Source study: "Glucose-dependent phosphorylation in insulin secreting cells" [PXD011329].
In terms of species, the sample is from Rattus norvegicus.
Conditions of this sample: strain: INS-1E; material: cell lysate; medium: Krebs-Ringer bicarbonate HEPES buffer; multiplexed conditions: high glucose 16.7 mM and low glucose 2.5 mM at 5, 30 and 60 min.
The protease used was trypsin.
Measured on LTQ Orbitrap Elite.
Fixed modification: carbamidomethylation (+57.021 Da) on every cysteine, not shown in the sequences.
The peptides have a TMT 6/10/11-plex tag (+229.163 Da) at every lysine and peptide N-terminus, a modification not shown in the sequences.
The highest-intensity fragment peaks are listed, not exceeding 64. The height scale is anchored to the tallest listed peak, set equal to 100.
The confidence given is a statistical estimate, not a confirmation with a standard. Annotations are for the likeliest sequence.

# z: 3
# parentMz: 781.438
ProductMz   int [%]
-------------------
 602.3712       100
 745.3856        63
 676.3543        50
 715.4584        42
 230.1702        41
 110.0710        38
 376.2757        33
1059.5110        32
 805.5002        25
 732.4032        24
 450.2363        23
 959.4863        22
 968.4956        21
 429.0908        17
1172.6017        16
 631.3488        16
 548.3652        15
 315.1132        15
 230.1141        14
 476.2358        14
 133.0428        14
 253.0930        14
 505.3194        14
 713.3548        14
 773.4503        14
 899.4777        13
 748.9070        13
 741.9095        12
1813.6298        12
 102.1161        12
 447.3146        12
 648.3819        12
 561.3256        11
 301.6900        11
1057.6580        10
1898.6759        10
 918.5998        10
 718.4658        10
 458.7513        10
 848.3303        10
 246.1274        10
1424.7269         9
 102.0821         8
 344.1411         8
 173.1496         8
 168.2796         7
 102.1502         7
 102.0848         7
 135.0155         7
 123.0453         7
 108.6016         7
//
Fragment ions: immonium C(cam) (133.0428), cleaved tag (230.1702), y3++ (301.6900), internal PGC (315.1132), y1 (376.2757), y2 (505.3194), y3 (602.3712), b4 (631.3488), y4 (715.4584), b5 (745.3856), b7 (899.4777), y7 (1057.6580), b8 (1059.5110)
Call: GLACNPGCIITQILPEK
Posterior probability: 0.99
Mods: only the fixed ones | Chemical formula: C97[13C]8H178N24[15N]2O29S2 | Theoretical neutral mass: 2341.2904 Da | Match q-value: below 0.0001 | Measured neutral mass: 2341.292 Da | Order taken from the database: G1-C4, P6-G7, T11-I13